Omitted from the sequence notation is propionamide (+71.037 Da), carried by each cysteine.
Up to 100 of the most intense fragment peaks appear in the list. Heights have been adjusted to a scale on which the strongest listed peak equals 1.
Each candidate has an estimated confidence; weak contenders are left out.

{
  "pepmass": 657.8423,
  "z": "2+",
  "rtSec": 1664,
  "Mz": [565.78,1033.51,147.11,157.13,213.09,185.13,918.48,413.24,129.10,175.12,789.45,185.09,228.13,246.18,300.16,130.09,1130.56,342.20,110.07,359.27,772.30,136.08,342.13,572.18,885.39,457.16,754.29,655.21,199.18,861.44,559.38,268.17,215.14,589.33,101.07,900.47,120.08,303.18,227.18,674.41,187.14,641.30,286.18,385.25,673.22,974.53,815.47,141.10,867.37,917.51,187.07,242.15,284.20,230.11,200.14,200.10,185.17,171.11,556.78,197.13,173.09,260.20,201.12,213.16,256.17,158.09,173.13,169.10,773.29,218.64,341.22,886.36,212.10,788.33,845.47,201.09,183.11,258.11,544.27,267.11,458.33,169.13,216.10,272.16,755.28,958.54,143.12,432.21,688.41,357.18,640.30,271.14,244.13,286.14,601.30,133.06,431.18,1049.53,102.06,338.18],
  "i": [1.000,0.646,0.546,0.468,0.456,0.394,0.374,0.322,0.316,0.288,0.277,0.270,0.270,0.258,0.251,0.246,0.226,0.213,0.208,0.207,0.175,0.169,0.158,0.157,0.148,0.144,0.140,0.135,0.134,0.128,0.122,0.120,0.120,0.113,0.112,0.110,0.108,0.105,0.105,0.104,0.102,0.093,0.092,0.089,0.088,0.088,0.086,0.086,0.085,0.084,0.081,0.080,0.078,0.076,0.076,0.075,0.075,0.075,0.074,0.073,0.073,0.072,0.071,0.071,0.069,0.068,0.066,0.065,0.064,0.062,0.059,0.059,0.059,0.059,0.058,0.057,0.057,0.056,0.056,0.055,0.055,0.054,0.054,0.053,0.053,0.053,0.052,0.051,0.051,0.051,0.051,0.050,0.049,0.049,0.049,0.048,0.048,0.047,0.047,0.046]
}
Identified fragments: 147.11 (y1 +K), 246.18 (y2 +V), 359.27 (y3 +L), 458.33 (y4 +V), 559.38 (y5 +T), 674.41 (y6 +D), 789.45 (y7 +D), 918.48 (y8 +E), 1033.51 (y9 +D), 1130.56 (y10 +P), 565.78 (y10++), 601.30 (y11++ +A), 185.13 (b2 +LA), 129.10 (y1-H2O), 130.09 (y1-NH3), 900.47 (y8-H2O), 556.78 (y10-H2O++), 157.13 (a2), 342.13 (internal PDE), 431.18 (internal DDTV), 457.16 (internal PDED), 572.18 (internal PDEDD), 102.06 (imm E)
Top hit: LAPDEDDTVLVK
Est. probability: 0.99
Alternatives: -
PTMs: none | Molecular formula: C57H95N13O22 | Monoisotopic mass: 1313.6715 Da | Matched intensity: 44% | Cleavage: one end was not made by the enzyme

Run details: Enzyme: trypsin. For these measurements the instrument was Q Exactive.